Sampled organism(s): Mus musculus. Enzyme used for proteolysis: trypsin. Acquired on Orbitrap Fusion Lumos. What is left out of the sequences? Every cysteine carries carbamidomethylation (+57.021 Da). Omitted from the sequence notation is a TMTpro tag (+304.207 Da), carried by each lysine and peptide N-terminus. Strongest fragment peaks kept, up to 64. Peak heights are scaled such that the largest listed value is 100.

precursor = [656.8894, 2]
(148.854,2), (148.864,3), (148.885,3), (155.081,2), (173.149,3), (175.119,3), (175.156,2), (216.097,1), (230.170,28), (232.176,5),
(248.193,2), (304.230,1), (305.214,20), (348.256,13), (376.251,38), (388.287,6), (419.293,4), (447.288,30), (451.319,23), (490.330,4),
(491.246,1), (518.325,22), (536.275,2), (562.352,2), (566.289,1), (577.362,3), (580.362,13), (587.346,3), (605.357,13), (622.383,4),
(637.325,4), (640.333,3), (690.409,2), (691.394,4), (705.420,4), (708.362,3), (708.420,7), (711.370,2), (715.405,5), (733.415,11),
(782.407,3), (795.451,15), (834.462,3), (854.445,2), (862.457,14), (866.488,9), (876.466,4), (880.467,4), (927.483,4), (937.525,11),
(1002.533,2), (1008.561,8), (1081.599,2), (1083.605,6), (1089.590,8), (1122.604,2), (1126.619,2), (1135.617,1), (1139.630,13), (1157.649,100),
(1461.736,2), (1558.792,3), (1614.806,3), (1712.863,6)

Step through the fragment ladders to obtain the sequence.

The precursor sits at m/z 656.8894 with charge 2+, so the neutral mass is 1311.764 Da.

y series, read from the C-terminus, beginning at water plus a proton (19.018):
y1 451.319: +432.301 = K(+304.21)
y2 580.362: +129.043 = E
y3 708.420: +128.058 = Q
y4 795.451: +87.031 = S
y5 866.488: +71.037 = A
y6 937.525: +71.037 = A
From the last y ion to the intact peptide (MH+): 375.25 = A with the terminal +304.21

b ions: N-terminus first, starting mass one proton (1.007):
b1 376.251: +375.244 = A with the terminal +304.21
b2 447.288: +71.037 = A
b3 518.325: +71.037 = A
b4 605.357: +87.032 = S
b5 733.415: +128.058 = Q
b6 862.457: +129.042 = E
Going from the last b ion to the whole peptide (MH+ minus water): 432.30 = K(+304.21)

The spectrum matches AAASQEK, whose calculated mass is 1311.764 Da.

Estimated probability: 0.99
Fragment matches:
internal SQ 216.097
intact tag 305.214
a1+ 348.256
b1+ 376.251
a2+ 419.293
b2+ 447.288
y1+ 451.319
a3+ 490.330
b3+ 518.325
y2-H2O+ 562.352
a4+ 577.362
y2+ 580.362
b4-H2O+ 587.346
b4+ 605.357
y3-H2O+ 690.409
y3-NH3+ 691.394
a5+ 705.420
y3+ 708.420
b5-H2O+ 715.405
b5+ 733.415
y4+ 795.451
a6+ 834.462
b6+ 862.457
y5+ 866.488
y6+ 937.525